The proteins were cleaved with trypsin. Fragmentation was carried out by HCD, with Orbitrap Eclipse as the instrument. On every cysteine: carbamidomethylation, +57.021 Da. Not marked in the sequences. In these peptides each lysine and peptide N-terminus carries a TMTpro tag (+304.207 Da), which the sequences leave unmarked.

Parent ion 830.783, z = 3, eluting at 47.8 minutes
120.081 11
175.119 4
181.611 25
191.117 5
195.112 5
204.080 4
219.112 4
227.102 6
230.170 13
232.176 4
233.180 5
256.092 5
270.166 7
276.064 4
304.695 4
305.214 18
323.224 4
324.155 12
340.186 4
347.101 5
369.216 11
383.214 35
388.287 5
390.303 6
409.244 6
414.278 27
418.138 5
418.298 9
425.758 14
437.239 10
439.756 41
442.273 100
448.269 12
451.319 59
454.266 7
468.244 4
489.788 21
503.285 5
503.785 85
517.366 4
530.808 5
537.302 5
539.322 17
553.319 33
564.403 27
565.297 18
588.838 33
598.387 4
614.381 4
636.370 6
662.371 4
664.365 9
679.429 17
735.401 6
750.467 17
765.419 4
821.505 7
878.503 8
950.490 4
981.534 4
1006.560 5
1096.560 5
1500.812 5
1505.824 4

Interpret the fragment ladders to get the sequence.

For precursor m/z 830.783 and charge 3+: neutral mass 2489.327 Da.

y series, C-terminal end first, starting from the mass of water plus a proton (19.018):
y1 451.319: +432.301 = K(+304.21)
y2 564.403: +113.084 = L/I
y3 679.429: +115.026 = D
y4 750.467: +71.038 = A
y5 821.505: +71.038 = A
y6 981.534: +160.029 = C(+57.02)
y7 1096.560: +115.026 = D
Last y -> MH+ (whole peptide): 1393.77 = a gap of unknown composition

b-ion series, N-terminus onward, starting at 1.007 (a proton):
b1 442.273: +441.266 = H with the terminal +304.21
b2 539.322: +97.049 = P
b4 765.419: +226.097 = maybe E + P; order not shown
b5 878.503: +113.084 = L/I
b6 1006.560: +128.057 = Q

Across the two ladders, b 1006.560 to the complement of y 1096.560: 388.22 = a gap of unknown composition

The steps fix HP{226.097}LQ{388.22}DCAADLK, where a mass stands for residues that they leave open. Read L as L or I.

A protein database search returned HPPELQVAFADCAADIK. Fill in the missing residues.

The gap of 226.097 is PE, calculated 226.095.
The gap of 388.22 is VAFA, calculated 388.211.
Whole peptide: calculated 2489.323 Da, measured 2489.327.

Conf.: 0.99
Marked peaks: 451.319 [y1], 564.403 [y2], 679.429 [y3], 750.467 [y4], 821.505 [y5], 981.534 [y6], 1096.560 [y7], 442.273 [b1], 539.322 [b2], 270.166 [b2²⁺], 765.419 [b4], 383.214 [b4²⁺], 878.503 [b5], 439.756 [b5²⁺], 1006.560 [b6], 503.785 [b6²⁺], 553.319 [b7²⁺], 588.838 [b8²⁺], 662.371 [b9²⁺], 414.278 [a1], 191.117 [int. AF-CO], 195.112 [int. PP], 219.112 [int. AF], 227.102 [int. PE], 276.064 [int. DC], 324.155 [int. PPE], 340.186 [int. PEL], 347.101 [int. ADC], 418.138 [int. ADCA], 437.239 [int. PPEL], 468.244 [int. PELQ], 565.297 [int. PPELQ], 664.365 [int. PPELQV], 120.081 [imm F], 305.214 [whole tag]